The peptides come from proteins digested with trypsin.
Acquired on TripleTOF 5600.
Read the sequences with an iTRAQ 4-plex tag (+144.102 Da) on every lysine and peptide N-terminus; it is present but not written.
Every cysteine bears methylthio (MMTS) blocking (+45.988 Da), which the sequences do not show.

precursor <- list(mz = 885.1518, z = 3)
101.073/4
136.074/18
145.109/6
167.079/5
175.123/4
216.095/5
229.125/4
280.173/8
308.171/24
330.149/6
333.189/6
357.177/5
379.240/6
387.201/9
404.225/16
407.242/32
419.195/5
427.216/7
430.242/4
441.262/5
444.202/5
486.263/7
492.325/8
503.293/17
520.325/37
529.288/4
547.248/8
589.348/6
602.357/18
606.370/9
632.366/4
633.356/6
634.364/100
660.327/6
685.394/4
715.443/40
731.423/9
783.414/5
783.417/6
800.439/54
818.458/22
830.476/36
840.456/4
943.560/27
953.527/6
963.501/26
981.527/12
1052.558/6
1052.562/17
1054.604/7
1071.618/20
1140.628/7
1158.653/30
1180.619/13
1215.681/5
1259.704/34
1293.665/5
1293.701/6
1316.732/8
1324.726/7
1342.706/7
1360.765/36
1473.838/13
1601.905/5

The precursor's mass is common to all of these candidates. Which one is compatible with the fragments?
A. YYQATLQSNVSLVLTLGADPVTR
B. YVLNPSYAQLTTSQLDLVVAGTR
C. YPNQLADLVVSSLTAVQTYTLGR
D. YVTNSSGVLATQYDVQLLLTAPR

B, that is, YVLNPSYAQLTTSQLDLVVAGTR. Matched b and y fragment ions: 1 for A, 23 for B, 1 for C and 2 for D.

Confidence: confident, 99%
Ions assigned: 333.189 y3+, 404.225 y4+, 503.293 y5+, 602.357 y6+, 715.443 y7+, 830.476 y8+, 943.560 y9+, 1071.618 y10+, 1158.653 y11+, 1259.704 y12+, 1360.765 y13+, 1473.838 y14+, 1601.905 y15+, 308.171 b1+, 407.242 b2+, 520.325 b3+, 634.364 b4+, 731.423 b5+, 818.458 b6+, 981.527 b7+, 1052.558 b8+, 1180.619 b9+, 1293.701 b10+, 387.201 y4-NH3+, 486.263 y5-NH3+, 1054.604 y10-NH3+, 1140.628 y11-H2O+, 800.439 b6-H2O+, 963.501 b7-H2O+, 280.173 a1+, 379.240 a2+, 492.325 a3+, 953.527 a7+, 357.177 int QLD, 419.195 int PSYA, 136.074 imm Y, 145.109 cleaved tag